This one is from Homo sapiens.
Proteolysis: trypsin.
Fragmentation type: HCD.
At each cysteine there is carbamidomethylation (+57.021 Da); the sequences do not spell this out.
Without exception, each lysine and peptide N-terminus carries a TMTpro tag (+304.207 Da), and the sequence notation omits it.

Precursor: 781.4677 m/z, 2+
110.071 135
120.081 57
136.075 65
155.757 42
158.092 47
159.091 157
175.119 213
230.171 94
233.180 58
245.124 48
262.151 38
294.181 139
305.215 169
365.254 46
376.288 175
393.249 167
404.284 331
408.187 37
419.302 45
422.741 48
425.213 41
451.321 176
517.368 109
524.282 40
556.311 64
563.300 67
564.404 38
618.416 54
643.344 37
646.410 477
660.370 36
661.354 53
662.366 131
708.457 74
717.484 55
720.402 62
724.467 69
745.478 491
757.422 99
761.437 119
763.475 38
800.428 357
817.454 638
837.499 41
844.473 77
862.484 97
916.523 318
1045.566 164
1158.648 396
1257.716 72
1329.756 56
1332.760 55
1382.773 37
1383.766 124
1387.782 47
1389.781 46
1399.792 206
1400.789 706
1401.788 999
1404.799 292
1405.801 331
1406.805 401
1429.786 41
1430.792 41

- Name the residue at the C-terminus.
  Arginine, i.e. R.

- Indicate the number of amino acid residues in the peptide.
  11 residues long.

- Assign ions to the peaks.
  175.12 is y1 +R, 262.15 is y2 +S, 425.21 is y3 +Y, 524.28 is y4 +V, 720.40 is y6 +PV, 817.45 is y7 +P, 916.52 is y8 +V, 1045.57 is y9 +E, 1158.65 is y10 +L, 404.28 is b1 +V, 517.37 is b2 +L, 646.41 is b3 +E, 745.48 is b4 +V, 158.09 is y1-NH3, 245.12 is y2-NH3, 408.19 is y3-NH3, 800.43 is y7-NH3, 376.29 is a1, 618.42 is a3, 717.48 is a4, 294.18 is int. VPP, 393.25 is int. VPPV, 556.31 is int. PPVVY, 643.34 is int. PPVVYS, 136.08 is Y immonium, 305.22 is whole tag

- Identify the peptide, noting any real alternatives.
  VLEVPPVVYSR
Match probability: 99%
Alternatives: n/a
Probably co-isolated: EEVVTVETWQEGSLK, 3+, precursor 781.43. Ions: 451.32 is y1, 563.30 is b2, 564.40 is y2, 662.37 is b3, 708.46 is y4, 761.44 is b4, 837.50 is y5, 862.48 is b5